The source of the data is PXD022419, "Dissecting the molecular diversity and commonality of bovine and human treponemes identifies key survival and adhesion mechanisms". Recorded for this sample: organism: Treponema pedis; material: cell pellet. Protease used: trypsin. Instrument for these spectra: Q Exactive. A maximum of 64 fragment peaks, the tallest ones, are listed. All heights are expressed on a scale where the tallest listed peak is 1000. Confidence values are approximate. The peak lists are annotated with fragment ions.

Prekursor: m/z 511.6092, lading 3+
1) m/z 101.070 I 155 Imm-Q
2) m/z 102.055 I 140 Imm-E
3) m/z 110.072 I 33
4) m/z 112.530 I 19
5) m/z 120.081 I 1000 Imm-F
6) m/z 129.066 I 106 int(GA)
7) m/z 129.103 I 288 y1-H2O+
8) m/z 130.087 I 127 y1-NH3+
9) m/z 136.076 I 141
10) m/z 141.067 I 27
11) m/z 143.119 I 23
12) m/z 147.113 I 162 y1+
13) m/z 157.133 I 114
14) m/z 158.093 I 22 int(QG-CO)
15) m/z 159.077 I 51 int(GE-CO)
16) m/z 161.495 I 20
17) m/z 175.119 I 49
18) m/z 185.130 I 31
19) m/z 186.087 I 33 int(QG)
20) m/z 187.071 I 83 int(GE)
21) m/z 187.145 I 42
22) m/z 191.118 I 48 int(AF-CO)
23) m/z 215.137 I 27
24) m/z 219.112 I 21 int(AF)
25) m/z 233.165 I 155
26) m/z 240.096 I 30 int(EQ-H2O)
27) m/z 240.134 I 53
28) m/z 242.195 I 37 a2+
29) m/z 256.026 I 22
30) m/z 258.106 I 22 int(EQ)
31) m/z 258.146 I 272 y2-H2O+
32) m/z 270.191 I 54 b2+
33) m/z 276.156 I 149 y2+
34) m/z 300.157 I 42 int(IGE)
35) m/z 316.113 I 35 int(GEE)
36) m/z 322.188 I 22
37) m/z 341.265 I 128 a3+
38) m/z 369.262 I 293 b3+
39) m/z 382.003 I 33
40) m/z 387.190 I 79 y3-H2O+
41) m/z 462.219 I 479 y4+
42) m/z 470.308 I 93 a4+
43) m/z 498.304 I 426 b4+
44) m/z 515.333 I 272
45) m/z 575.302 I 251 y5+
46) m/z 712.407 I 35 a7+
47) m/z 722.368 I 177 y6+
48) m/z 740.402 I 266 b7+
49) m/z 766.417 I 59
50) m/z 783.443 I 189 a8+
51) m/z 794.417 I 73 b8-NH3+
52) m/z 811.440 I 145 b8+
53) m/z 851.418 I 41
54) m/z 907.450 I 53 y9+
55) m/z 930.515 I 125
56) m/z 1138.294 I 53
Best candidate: RLVEQGGAFIGEEK (very strong)
Formula: C67H109N19O22
Precursor error: +4.1 ppm
Matched intensity: 80%
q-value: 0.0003
Protein match: Tyrosine--tRNA ligase (tyrS, S6A1P5)
Location: 359-372
Precursor neutral mass: 1531.806 Da
Order not fixed by the main ion series: R1-L2, G11-E12